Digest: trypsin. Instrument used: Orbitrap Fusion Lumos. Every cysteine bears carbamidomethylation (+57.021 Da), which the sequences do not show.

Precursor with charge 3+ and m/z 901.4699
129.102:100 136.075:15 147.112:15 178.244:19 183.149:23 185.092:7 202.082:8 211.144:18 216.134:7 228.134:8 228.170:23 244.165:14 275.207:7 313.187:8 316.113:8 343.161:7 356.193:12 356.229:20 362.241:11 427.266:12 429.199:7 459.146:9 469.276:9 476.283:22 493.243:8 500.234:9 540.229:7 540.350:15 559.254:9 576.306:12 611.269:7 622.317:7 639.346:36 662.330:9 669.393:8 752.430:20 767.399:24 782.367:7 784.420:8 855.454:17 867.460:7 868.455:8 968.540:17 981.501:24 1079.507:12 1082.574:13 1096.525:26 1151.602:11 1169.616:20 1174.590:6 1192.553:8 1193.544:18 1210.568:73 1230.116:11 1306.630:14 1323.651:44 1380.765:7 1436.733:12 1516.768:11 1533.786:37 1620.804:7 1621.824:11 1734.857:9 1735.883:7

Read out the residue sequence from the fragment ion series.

From precursor m/z 901.4699 and charge 3+, the neutral mass comes to 2701.388 Da.

With water plus a proton (19.018) as the starting point, the y ladder from the C-terminus reads:
y1 147.112: +128.094 = K
y2 275.207: +128.095 = K
y3 362.241: +87.034 = S
y4 476.283: +114.042 = N
y5 639.346: +163.063 = Y
y6 752.430: +113.084 = L/I
y7 867.460: +115.030 = D
y8 981.501: +114.041 = N
y9 1096.525: +115.024 = D
y10 1210.568: +114.043 = N
y11 1323.651: +113.083 = L/I
y12 1436.733: +113.082 = L/I
y13 1533.786: +97.053 = P
y15 1734.857: +201.071 = a mass that would fit N + S
Step from the last y ion to MH+: 967.54 = an unresolved gap

Starting from a proton (1.007), the b series reads from the N-terminus:
b2 228.170: +227.163 = a mass that would fit K + V
b3 356.229: +128.059 = Q
b4 427.266: +71.037 = A
b5 540.350: +113.084 = L/I
b6 669.393: +129.043 = E
b7 784.420: +115.027 = D
b8 855.454: +71.034 = A
b9 968.540: +113.086 = L/I
b10 1082.574: +114.034 = N
b11 1169.616: +87.042 = S

Result: [227.163]QALEDALNSPLLNDNDLYNSKK, incomplete where a mass is shown. Read L as L or I.

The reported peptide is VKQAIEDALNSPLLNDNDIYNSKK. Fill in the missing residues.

The gap of 227.163 is VK, calculated 227.163.
Whole peptide: calculated 2701.392 Da, measured 2701.388.

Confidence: 0.99
Fragment assignments: 129.102: y1-18; 1210.568: y10; 1323.651: y11; 1533.786: y13; 639.346: y5; 1096.525: y9; 981.501: y8; 767.399: y13(2+); 228.170: b2; 476.283: y4; 1169.616: b11; 752.430: y6; 356.229: b3; 1193.544: y10-17; 211.144: b2-17; 968.540: b9; 855.454: b8; 136.075: immonium Y; 147.112: y1; 540.350: b5; 1306.630: y11-17; 1082.574: b10; 1436.733: y12; 576.306: b11-18(2+); 1079.507: y9-17; 427.266: b4; 362.241: y3; 1516.768: y13-17; 1151.602: b11-18; 662.330: y11(2+); 1734.857: y15; 459.146: int(NDND); 228.134: int(LN); 313.187: int(QAI); 784.420: b7; 1192.553: y10-18; 669.393: b6; 316.113: int(EDA); 493.243: int(YNSK); 202.082: int(NS); 185.092: int(SP); 275.207: y2; 216.134: int(SK); 867.460: y7; 622.317: y5-17; 429.199: int(AIED); 343.161: int(LND)